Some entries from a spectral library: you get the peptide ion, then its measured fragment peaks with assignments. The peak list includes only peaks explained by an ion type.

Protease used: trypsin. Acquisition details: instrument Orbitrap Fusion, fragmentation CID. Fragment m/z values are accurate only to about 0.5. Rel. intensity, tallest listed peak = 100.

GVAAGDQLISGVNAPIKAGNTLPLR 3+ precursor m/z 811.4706
385.3 : 7% [y(3)]
453.3 : 4% [b(6)-H2O]
590.5 : 16% [y(11)++]
682.9 : 16% [y(13)++]
694.4 : 8% [b(8)-H2O]
712.5 : 17% [b(8)]
736.1 : 25% [y(22)+++]
770.6 : 10% [y(7)]
771.6 : 5% [y(7) isotope]
795.7 : 9% [y(16)-H2O++]
804.6 : 6% [y(16)++]
825.5 : 6% [b(9)]
841.6 : 9% [y(8)]
912.5 : 9% [b(10)]
913.6 : 4% [b(10) isotope]
917.9 : 54% [y(18)++ or b(20)++]
981.9 : 31% [y(19)++]
1039.4 : 25% [y(20)++]
1067.9 : 100% [y(21)++]
1103.5 : 31% [y(22)++]
1138.9 : 18% [y(23)++]
1179.8 : 12% [y(11)]
1180.7 : 8% [y(11) isotope]
Conf.: 99%

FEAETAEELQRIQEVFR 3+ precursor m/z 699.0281
249.1 : 20% [a(2)]
277.1 : 44% [b(2)]
348.2 : 13% [b(3)]
649.2 : 10% [b(6)]
653.0 : 16% [b(11)++]
678.3 : 28% [y(5)]
724.1 : 42% [y(11)++]
759.6 : 35% [y(12)++]
810.1 : 57% [y(13)++]
874.7 : 48% [y(14)++]
901.2 : 23% [y(15)-H2O++ or y(15)-NH3++]
910.0 : 100% [y(15)++]
974.8 : 28% [y(16)++]
Conf.: 99%

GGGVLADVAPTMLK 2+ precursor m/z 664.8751
243.1 : 16% [a(4) or y(2)-NH3]
271.2 : 21% [b(4)]
356.2 : 27% [a(5)]
384.2 : 25% [b(5)]
391.3 : 6% [y(3)]
427.3 : 22% [a(6)]
455.3 : 38% [b(6)]
456.3 : 6% [b(6) isotope]
492.4 : 6% [y(4)]
530.0 : 6% [y(10)++]
552.3 : 12% [b(7)-H2O]
570.3 : 18% [b(7)]
589.4 : 100% [y(5)]
590.4 : 26% [y(5) isotope]
641.4 : 11% [a(8)]
642.4 : 27% [y(6)-H2O]
643.5 : 8% [y(6)-H2O isotope]
651.5 : 19% [b(8)-H2O]
652.5 : 8% [b(8)-H2O isotope]
656.1 : 15% [parent-H2O++]
722.4 : 11% [b(9)-H2O]
740.5 : 57% [b(9)]
741.4 : 18% [b(9) isotope]
759.5 : 38% [y(7)]
760.5 : 10% [y(7) isotope]
874.5 : 97% [y(8)]
875.5 : 51% [y(8) isotope]
945.6 : 90% [y(9)]
946.5 : 37% [y(9) isotope]
1058.6 : 54% [y(10)]
1059.6 : 25% [y(10) isotope]
1069.5 : 6% [b(12)]
1182.6 : 7% [b(13)]
Conf.: 99%

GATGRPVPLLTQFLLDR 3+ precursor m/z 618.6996
230.1 : 8% [b(3)]
290.2 : 33% [y(2)]
403.2 : 67% [y(3)]
404.2 : 16% [y(3) isotope]
425.4 : 21% [b(9)++]
446.7 : 18% [y(7)++]
482.0 : 64% [b(10)++]
503.6 : 10% [y(8)++]
516.3 : 58% [y(4)]
517.3 : 22% [y(4) isotope]
523.5 : 28% [b(11)-H2O++ or y(13)+++]
532.5 : 72% [b(11)++]
587.5 : 42% [b(12)-H2O++]
596.6 : 76% [b(12)++]
639.4 : 17% [b(7)]
640.4 : 8% [b(7) isotope]
661.1 : 17% [b(13)-H2O++]
663.5 : 100% [y(5)]
664.5 : 48% [y(5) isotope]
670.2 : 71% [b(13)++]
717.6 : 19% [b(14)-H2O++]
726.6 : 84% [b(14)++]
783.4 : 51% [b(15)++]
791.4 : 25% [y(6)]
792.4 : 17% [y(6) isotope]
831.7 : 8% [b(16)-H2O++]
840.7 : 16% [b(16)++]
849.5 : 18% [b(9)]
863.7 : 7% [y(15)++]
892.5 : 32% [y(7)]
893.6 : 14% [y(7) isotope]
962.6 : 18% [b(10)]
963.7 : 12% [b(10) isotope]
988.5 : 7% [y(8)-NH3]
1005.6 : 7% [y(8)]
Conf.: 99%